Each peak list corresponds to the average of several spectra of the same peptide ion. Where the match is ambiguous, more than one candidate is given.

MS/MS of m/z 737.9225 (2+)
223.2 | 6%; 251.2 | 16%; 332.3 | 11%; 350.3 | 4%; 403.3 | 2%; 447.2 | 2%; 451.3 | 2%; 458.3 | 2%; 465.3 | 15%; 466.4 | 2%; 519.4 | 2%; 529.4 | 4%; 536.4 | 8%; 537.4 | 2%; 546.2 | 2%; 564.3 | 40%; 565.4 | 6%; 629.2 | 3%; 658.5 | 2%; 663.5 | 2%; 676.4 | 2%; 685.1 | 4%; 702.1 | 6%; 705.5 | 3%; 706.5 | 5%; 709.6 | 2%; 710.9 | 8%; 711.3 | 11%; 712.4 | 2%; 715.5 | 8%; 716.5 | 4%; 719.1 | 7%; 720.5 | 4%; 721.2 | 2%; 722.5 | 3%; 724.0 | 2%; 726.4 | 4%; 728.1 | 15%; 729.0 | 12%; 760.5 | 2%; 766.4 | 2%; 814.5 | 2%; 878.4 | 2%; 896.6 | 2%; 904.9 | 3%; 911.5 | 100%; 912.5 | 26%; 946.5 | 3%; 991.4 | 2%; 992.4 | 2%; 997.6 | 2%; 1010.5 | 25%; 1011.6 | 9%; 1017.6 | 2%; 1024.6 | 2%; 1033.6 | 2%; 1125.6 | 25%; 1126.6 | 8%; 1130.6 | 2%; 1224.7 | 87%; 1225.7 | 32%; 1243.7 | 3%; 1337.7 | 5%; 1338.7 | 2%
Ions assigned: y4 = 458.3 | y5 +A = 529.4 | y7 +GE = 715.5 | y8 +V = 814.5 | y9 +P = 911.5 | y10 +V = 1010.5 | y11 +D = 1125.6 | y12 +V = 1224.7 | y13 +I = 1337.7 | b2 +HI = 251.2 | b3 +V = 350.3 | b4 +D = 465.3 | b5 +V = 564.3 | b7 +PV = 760.5 | b9 +GE = 946.5 | b10 +A = 1017.6 | b11 +L = 1130.6 | b12 +L = 1243.7 | b3-H2O = 332.3 | b4-H2O = 447.2 | b5-H2O = 546.2 | a2 = 223.2 | a5 = 536.4 | b4 13C = 466.4 | b5 13C = 565.4 | y7 13C = 716.5 | y9 13C = 912.5 | y10 13C = 1011.6 | y11 13C = 1126.6 | y12 13C = 1225.7 | y13 13C = 1338.7
Interpretation: HIVDVPVGEALLGR (secure, 99%)
Formula: C66H111N19O19 | Explained intensity: 79% | Bonds covered: 11 of 13 | Source protein: ATP synthase subunit alpha, mitochondrial (atp1, P24487) | Location: 121-134

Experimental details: The sample material stems from Schizosaccharomyces pombe. MS/MS fragmentation: CID. The fragment scans are low resolution (about ±0.5 m/z).